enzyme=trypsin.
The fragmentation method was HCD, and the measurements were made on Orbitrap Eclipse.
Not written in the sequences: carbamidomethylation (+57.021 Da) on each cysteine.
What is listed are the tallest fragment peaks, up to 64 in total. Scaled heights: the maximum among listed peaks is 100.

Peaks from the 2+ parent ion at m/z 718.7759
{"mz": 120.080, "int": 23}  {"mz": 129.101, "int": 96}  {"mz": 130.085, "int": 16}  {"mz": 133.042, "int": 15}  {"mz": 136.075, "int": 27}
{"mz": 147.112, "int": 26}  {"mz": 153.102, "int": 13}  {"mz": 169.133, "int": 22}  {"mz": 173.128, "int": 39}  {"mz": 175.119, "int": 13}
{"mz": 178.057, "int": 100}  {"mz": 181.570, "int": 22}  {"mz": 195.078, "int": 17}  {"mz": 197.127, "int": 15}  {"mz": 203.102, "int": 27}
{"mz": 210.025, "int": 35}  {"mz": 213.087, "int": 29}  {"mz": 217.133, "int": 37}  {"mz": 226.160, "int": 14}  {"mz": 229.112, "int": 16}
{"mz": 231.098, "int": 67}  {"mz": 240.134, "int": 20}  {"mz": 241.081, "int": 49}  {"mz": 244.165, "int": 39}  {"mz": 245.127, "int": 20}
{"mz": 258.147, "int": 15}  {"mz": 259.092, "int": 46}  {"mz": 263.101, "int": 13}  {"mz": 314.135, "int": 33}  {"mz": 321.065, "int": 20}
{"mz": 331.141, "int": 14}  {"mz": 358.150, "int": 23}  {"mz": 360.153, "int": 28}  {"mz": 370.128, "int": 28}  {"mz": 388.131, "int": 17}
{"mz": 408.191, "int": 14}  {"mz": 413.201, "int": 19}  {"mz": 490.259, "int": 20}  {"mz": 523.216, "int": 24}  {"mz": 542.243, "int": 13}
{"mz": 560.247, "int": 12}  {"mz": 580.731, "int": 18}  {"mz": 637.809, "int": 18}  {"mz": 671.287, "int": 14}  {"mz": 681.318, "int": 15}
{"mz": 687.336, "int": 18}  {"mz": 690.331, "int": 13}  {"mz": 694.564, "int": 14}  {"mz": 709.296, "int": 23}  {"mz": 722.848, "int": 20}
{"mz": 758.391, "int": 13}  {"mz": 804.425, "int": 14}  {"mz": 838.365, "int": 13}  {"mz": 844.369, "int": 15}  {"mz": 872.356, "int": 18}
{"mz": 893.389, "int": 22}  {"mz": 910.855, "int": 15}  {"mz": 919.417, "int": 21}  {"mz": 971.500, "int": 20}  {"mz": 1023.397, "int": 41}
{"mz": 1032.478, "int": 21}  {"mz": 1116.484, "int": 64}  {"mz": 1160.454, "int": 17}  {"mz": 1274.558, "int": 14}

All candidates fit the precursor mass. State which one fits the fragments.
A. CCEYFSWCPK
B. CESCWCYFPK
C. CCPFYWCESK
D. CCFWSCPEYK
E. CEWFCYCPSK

Final answer: C, CCPFYWCESK. Tally of matched b and y ions: 4 for A, 2 for B, 6 for C, 3 for D and 1 for E.

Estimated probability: 0.99
Peak identities: 120.080 is immonium F, 129.101 is y1-H2O, 130.085 is y1-NH3, 133.042 is a1, 136.075 is immonium Y, 147.112 is y1, 321.065 is b2, 523.216 is y4, 709.296 is y5, 872.356 is y6, 1116.484 is y8